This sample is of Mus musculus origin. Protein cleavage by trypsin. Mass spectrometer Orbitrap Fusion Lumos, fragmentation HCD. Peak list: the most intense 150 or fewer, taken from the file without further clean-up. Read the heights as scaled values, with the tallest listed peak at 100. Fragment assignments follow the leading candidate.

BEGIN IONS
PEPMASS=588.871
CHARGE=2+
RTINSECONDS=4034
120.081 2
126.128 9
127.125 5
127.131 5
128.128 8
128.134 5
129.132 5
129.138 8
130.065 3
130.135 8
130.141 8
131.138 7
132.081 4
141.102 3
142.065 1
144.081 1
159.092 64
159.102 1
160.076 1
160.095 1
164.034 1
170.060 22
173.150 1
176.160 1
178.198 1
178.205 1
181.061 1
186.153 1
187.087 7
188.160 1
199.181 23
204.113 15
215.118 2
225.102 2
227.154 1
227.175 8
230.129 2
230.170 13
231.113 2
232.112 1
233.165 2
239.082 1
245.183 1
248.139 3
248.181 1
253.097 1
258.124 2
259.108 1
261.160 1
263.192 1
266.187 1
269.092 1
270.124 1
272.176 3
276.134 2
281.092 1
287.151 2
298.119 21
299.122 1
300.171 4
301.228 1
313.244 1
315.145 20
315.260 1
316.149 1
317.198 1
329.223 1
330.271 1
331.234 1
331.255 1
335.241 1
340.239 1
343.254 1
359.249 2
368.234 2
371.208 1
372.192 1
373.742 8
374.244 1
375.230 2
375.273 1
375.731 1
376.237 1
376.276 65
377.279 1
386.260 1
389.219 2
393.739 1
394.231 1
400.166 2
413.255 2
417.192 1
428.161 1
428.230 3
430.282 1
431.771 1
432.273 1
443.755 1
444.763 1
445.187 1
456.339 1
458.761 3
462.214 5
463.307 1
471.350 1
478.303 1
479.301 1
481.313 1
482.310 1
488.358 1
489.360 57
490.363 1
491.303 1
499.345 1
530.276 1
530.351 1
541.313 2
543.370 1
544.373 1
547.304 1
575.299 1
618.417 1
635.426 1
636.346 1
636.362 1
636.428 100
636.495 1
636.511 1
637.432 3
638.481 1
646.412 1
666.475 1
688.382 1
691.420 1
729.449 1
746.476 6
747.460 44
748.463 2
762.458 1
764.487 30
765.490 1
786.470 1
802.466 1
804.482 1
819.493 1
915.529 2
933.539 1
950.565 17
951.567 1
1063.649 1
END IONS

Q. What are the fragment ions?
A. y3 = 636.428, y1 = 376.276, imm(W) = 159.092, y2 = 489.360, y4-NH3 = 747.460, y4 = 764.487, a2 = 199.181, int WQ = 315.145, y5 = 950.565, cleaved tag = 230.170, reporter ion = 126.128, reporter ion = 128.128, reporter ion = 130.135, reporter ion = 130.141, b2 = 227.175, reporter ion = 129.138, reporter ion = 131.138, y4-H2O = 746.476, reporter ion = 129.132, reporter ion = 127.125, reporter ion = 127.131, reporter ion = 128.134, int WQF = 462.214, int IW = 300.171, y3 isotope = 637.432, int IWQ = 428.230, int IW-CO = 272.176, int QF-CO = 248.139, int WQ-CO = 287.151, int QF = 276.134, b3 = 413.255, imm(F) = 120.081, b4 = 541.313, y1-NH3 = 359.249, int QFI = 389.219, y4-NH3 isotope = 748.463, int FI-CO = 233.165, y1 isotope = 377.279, y5-NH3 = 933.539, y4 isotope = 765.490, y2 isotope = 490.363, y3-H2O = 618.417, y6 = 1063.649, int IWQF = 575.299, imm(W) isotope = 160.095, y5 isotope = 951.567, b5 = 688.382, int FI = 261.160, y2-H2O = 471.350, int WQ isotope = 316.149

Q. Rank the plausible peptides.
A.
  IIWQFIK(+229.16) (prob. 95%)

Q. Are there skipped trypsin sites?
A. Count: 0.

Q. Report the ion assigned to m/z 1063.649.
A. At m/z 1063.649: y6, corresponding to the last 6 residues (IWQFIK), charge 1+.

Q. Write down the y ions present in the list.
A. y1, y2, y3, y4, y5 and y6.

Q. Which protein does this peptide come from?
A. Isocitrate dehydrogenase [NADP], mitochondrial (Idh2, P54071), residues 61 to 67 (not unique: other genes encoding it, 1).